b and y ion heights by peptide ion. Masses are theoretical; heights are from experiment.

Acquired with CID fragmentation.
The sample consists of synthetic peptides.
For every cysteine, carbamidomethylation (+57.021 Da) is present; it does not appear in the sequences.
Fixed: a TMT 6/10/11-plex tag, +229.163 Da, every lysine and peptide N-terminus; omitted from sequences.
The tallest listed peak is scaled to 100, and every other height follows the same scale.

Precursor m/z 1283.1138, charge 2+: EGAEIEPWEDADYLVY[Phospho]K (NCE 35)
359.21: 1 "b1"; 376.28: 46 "y1"; 416.23: 4 "b2"; 487.27: 16 "b3"
616.31: 45 "b4"; 619.31: 19 "y2"; 712.83: 15 "y9^2"; 718.37: 20 "y3"
729.40: 36 "b5"; 805.87: 7 "y10^2"; 831.46: 25 "y4"; 854.40: 5 "y11^2"
858.44: 100 "b6"; 918.92: 12 "y12^2"; 955.49: 15 "b7"; 975.46: 12 "y13^2"
994.52: 88 "y5"; 1039.98: 21 "y14^2"; 1075.50: 17 "y15^2"; 1104.01: 19 "y16^2"
1109.55: 30 "y6"; 1141.57: 47 "b8"; 1180.59: 79 "y7"; 1270.62: 17 "b9"
1295.61: 17 "y8"; 1385.64: 48 "b10"; 1424.65: 7 "y9"; 1456.68: 13 "b11"
1571.71: 55 "b12"; 1610.73: 16 "y10"; 1707.79: 77 "y11"; 1734.77: 16 "b13"
1836.83: 4 "y12"; 1847.85: 11 "b14"; 1946.92: 11 "b15"; 1949.91: 7 "y13"

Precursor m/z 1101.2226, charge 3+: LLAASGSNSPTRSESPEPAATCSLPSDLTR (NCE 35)
343.25: 16 "b1"; 389.25: 21 "y3"; 401.23: 1 "y7^2"; 456.34: 23 "b2"
504.28: 1 "y4"; 527.38: 17 "b3"; 598.41: 18 "b4"; 646.32: 1 "y12^2"
685.44: 11 "b5"; 688.36: 26 "y6"; 692.89: 3 "b12^2"; 694.85: 5 "y13^2"
742.47: 3 "b6"; 759.37: 3 "y14^2"; 801.45: 27 "y7"; 807.89: 3 "y15^2"
829.50: 6 "b7"; 844.44: 16 "b15^2"; 851.41: 1 "y16^2"; 888.48: 9 "y8"
892.97: 4 "b16^2"; 943.54: 24 "b8"; 957.49: 71 "b17^2"; 959.45: 3 "y18^2"
1006.02: 3 "b18^2"; 1030.57: 13 "b9"; 1037.50: 8 "y19^2"; 1041.54: 13 "b19^2"
1048.51: 11 "y9"; 1077.06: 8 "b20^2"; 1127.58: 7 "b21^2"; 1127.63: 4 "b10"
1136.55: 9 "y21^2"; 1149.56: 10 "y10"; 1180.06: 10 "y22^2"; 1207.59: 4 "b22^2"
1220.59: 8 "y11"; 1228.67: 3 "b11"; 1237.08: 6 "y23^2"; 1251.11: 9 "b23^2"
1280.60: 7 "y24^2"; 1291.63: 4 "y12"; 1307.65: 24 "b24^2"; 1309.11: 14 "y25^2"
1352.63: 29 "y26^2"; 1356.18: 1 "b25^2"; 1384.77: 1 "b12"; 1388.68: 100 "y13"
1399.70: 2 "b26^2"; 1423.66: 55 "y28^2"; 1457.21: 54 "b27^2"; 1471.81: 5 "b13"
1480.21: 66 "y29^2"; 1513.75: 3 "b28^2"; 1517.73: 3 "y14"; 1564.27: 20 "b29^2"
1600.85: 5 "b14"; 1614.78: 12 "y15"; 1687.88: 4 "b15"; 1701.81: 18 "y16"
1830.85: 2 "y17"; 1913.98: 8 "b17"; 1917.89: 3 "y18"

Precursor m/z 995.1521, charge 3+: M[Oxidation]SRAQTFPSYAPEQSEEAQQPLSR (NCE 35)
472.29: 55 "y4"; 600.35: 18 "y5"; 626.32: 9 "b9^2"; 707.85: 36 "b10^2"
728.40: 18 "y6"; 743.37: 100 "b11^2"; 749.86: 45 "y13^2"; 785.38: 9 "y14^2"
799.44: 45 "y7"; 856.42: 27 "b13^2"; 920.48: 27 "b6"; 928.48: 27 "y8"
958.95: 45 "y17^2"; 963.96: 27 "b15^2"; 1028.49: 18 "b16^2"; 1057.53: 9 "y9"
1067.55: 18 "b7"; 1093.01: 27 "b17^2"; 1128.53: 18 "b18^2"; 1144.56: 36 "y10"
1147.04: 9 "y20^2"; 1192.55: 27 "b19^2"; 1256.58: 73 "b20^2"; 1272.62: 18 "y11"
1304.13: 9 "y23^2"; 1401.66: 9 "y12"; 1405.17: 9 "b23^2"; 1414.70: 18 "b10"
1485.74: 36 "b11"; 1498.71: 91 "y13"; 1569.75: 18 "y14"

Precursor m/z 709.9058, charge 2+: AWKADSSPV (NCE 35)
215.14: 2 "y2"; 301.21: 3 "b1"; 458.29: 3 "b4^2"; 466.77: 3 "y7^2"
487.29: 1 "b2"; 515.81: 100 "b5^2"; 559.32: 10 "b6^2"; 559.81: 3 "y8^2"
602.84: 29 "b7^2"; 651.37: 3 "b8^2"; 844.54: 2 "b3"; 932.53: 2 "y7"
1030.61: 2 "b5"; 1117.64: 1 "b6"; 1118.60: 4 "y8"; 1204.67: 5 "b7"